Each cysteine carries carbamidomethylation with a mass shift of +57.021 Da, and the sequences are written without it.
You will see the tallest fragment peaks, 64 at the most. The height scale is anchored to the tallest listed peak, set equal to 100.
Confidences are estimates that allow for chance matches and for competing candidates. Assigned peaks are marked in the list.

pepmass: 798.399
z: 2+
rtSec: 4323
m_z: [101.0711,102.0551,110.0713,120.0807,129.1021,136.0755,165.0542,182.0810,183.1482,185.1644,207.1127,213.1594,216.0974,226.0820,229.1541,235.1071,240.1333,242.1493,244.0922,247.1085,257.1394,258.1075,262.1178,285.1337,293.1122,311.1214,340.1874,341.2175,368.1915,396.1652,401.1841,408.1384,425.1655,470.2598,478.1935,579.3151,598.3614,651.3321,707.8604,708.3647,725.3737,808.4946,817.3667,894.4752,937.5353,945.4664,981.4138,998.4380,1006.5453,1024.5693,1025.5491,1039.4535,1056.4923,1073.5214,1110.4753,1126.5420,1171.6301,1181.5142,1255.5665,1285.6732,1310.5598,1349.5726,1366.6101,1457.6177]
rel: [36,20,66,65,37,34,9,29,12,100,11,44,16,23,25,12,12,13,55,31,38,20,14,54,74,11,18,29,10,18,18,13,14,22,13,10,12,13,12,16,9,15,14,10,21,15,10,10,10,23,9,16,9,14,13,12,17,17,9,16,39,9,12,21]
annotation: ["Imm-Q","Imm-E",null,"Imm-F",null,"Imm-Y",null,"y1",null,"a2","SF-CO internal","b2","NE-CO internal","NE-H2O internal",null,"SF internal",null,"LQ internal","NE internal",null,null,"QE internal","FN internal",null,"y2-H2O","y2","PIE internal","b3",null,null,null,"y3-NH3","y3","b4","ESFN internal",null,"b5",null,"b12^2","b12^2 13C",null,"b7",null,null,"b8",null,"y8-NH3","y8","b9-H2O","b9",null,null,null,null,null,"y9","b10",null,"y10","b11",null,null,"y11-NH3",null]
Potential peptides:
  VLQEKPIESFNEY (near certain, 99%)
Mods: none | Formula: C73H110N16O24 | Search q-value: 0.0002

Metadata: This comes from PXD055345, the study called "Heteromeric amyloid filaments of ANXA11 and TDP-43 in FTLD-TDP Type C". The sample comes from Homo sapiens. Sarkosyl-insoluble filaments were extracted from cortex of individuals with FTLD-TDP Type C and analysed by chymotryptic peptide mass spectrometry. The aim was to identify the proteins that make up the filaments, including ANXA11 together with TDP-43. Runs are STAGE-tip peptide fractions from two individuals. The sample: material: prefrontal cortex, sarkosyl-insoluble filament extract; clinical group: FTLD-TDP type C; extract: sarkosyl-insoluble, chymotrypsin digest; fraction: 2. For digestion, chymotrypsin was used. How were the spectra acquired? On Q Exactive Plus, using HCD.